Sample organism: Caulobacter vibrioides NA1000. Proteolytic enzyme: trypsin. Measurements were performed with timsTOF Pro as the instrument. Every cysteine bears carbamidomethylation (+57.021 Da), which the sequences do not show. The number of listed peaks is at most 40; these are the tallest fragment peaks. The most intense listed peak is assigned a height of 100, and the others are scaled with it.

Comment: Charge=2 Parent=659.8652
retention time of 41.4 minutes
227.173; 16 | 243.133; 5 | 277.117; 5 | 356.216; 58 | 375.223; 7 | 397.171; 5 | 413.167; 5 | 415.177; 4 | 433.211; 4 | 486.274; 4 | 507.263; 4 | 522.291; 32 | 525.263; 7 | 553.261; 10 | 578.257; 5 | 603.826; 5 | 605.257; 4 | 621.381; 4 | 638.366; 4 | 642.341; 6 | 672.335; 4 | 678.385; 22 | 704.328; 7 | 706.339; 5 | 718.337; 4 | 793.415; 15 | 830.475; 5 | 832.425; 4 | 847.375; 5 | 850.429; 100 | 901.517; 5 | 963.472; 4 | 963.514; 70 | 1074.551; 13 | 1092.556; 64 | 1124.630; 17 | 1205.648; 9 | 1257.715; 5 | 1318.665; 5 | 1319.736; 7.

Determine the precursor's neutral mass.
By the relation M = (m/z − 1.00728) × 2, M is 1317.716 Da.

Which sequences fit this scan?
ILEIGDGVFEVK [99%]

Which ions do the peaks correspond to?
y(3) 375.223, y(4) 522.291, y(6) 678.385, y(7) 793.415, y(8) 850.429, y(9) 963.514, y(10) 1092.556, y(11) 1205.648, b(2) 227.173, b(3) 356.216, y(8)-H2O 832.425, y(10)-H2O 1074.551, int. LE 243.133, int. FE 277.117, int. GVFE 433.211

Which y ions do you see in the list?
y3, y4, y6, y7, y8, y9, y10 and y11.

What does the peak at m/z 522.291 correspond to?
The peak at m/z 522.291 is assigned to y(4), which represents the last 4 residues (FEVK), charge 1+.

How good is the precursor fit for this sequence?
Theoretical m/z = 659.8663, thus error = -1.6 ppm.

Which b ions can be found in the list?
b2 and b3.